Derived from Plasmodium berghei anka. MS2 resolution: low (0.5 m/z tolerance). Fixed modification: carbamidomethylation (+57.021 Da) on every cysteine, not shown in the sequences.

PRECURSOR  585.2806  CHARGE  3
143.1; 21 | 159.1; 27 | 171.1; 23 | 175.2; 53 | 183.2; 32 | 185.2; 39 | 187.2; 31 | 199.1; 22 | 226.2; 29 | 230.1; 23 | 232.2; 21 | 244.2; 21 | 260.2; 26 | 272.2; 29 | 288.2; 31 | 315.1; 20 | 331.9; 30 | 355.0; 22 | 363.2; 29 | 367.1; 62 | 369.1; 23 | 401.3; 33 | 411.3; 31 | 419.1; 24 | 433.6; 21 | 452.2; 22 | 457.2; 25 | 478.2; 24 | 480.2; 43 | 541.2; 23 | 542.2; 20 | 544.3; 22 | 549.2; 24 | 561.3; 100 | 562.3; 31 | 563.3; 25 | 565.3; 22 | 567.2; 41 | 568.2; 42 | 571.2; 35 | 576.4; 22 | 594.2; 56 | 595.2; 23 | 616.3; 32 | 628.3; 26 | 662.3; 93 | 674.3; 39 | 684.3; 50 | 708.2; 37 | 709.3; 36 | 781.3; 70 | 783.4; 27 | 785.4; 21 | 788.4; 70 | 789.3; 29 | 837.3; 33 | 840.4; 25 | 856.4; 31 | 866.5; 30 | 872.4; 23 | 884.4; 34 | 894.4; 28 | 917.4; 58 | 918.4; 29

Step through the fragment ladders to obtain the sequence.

The precursor's neutral mass is 1752.820 Da, given m/z 585.2806 and charge 3+.

We read the y series from the C-terminus, starting from water plus a proton (19.018):
y1 175.2: +156.2 = R
y2 288.2: +113.0 = L/I
y3 401.3: +113.1 = L/I
y4 561.3: +160.0 = C(+57.02)
y5 674.3: +113.0 = L/I
y6 788.4: +114.1 = N
y7 917.4: +129.0 = E
From the final y ion to the whole peptide (MH+): 836.4 = an unresolved gap

b ions: N-terminus first, starting mass one proton (1.007):
b? 367.1: +366.1 = an unresolved gap
b? 480.2: +113.1 = L/I
b? 594.2: +114.0 = N
b? 708.2: +114.0 = N
b? 837.3: +129.1 = E

These singly charged ions give only part of the sequence: <366.1>LNNEENLCLLR. L = Leu or Ile.

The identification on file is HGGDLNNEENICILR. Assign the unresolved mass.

366.1: HGGD, 366.129 by calculation
Calculated mass 1752.821 Da; observed 1752.820 Da.

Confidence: 0.99
Peaks accounted for: 175.2: y1; 288.2: y2; 367.1: b4; 401.3: y3; 419.1: b8++; 452.2: a5; 480.2: b5; 544.3: y4-NH3; 561.3: y4; 562.3: y4 13C; 594.2: b6; 595.2: b6 13C; 674.3: y5; 708.2: b7; 788.4: y6; 789.3: y6 13C; 837.3: b8; 917.4: y7; 918.4: y7 13C